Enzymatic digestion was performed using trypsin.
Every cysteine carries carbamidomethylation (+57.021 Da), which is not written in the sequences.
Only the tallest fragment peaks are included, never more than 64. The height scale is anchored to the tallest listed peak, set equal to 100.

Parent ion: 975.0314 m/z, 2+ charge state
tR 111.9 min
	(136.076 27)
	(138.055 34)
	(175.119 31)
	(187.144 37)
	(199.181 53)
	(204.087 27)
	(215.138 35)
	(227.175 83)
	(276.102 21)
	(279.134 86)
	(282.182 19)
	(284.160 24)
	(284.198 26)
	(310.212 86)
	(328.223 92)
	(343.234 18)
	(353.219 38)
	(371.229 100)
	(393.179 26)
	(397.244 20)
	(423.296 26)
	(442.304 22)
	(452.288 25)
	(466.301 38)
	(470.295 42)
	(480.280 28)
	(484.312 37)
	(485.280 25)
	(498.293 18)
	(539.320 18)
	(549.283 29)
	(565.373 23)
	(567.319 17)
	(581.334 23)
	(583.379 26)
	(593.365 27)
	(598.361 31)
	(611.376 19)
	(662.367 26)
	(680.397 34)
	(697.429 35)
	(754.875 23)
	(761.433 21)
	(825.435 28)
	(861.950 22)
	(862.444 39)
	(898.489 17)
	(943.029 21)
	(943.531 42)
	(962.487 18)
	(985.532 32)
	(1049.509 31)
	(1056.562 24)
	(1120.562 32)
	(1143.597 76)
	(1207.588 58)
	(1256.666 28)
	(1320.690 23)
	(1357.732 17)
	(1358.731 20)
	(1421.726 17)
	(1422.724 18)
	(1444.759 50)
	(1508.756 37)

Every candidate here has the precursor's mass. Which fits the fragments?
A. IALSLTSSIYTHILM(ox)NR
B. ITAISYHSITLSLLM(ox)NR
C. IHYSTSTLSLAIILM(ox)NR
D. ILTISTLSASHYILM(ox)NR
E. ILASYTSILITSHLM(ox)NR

D
Match counts for b and y ions: 3 for A, 4 for B, 4 for C, 15 for D and 4 for E.

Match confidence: 99%
Fragment matches:
- 328.223: b3
- 310.212: b3-H2O
- 227.175: b2
- 1143.597: y10-CH4SO
- 1207.588: y10
- 199.181: a2
- 1444.759: y13-CH4SO
- 943.531: parent-CH4SO 2+ 13C
- 862.444: y15 2+ 13C
- 1508.756: y13
- 1120.562: y9
- 1049.509: y8
- 175.119: y1
- 549.283: y4
- 825.435: y6
- 136.076: imm. Y
- 662.367: y5
- 423.296: b4-H2O
- 485.280: y4-CH4SO
- 1056.562: y9-CH4SO
- 1320.690: y11
- 754.875: y13 2+
- 861.950: y15 2+
- 761.433: y6-CH4SO
- 943.029: parent-CH4SO 2+
- 1358.731: y12-CH4SO 13C
- 611.376: b6-H2O
- 962.487: y7
- 1422.724: y12 13C
- 1357.732: y12-CH4SO
- 1421.726: y12
- 898.489: y7-CH4SO